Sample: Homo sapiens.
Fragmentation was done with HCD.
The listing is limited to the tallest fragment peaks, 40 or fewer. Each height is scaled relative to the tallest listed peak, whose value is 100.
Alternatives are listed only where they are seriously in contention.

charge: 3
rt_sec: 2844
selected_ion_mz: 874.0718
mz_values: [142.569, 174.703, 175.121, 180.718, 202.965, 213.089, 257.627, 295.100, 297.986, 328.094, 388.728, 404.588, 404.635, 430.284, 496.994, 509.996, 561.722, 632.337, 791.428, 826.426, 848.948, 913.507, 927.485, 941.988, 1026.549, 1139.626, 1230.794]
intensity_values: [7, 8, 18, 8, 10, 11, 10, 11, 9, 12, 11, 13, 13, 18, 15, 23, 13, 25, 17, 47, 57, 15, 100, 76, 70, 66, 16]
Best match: MSEM(+15.99)NEWDTQNVIVTGHSDGVVR
Posterior probability: 0.60
Close rivals: M(+15.99)SEMNEWDTQNVIVTGHSDGVVR 0.30
The fragments leave the site open.
Source protein: WD repeat and FYVE domain-containing protein 3 (WDFY3, Q8IZQ1) | Location: 3220-3242 | Neutral mass: 2619.194 Da
Fragment ions, assuming the first: 175.121 -> y1 +R, 430.284 -> y4 +GVV, 632.337 -> y6 +SD, 826.426 -> y8 +GH, 927.485 -> y9 +T, 1026.549 -> y10 +V, 1139.626 -> y11 +I, 791.428 -> y15^2+, 848.948 -> y16^2+ +D, 941.988 -> y17^2+ +W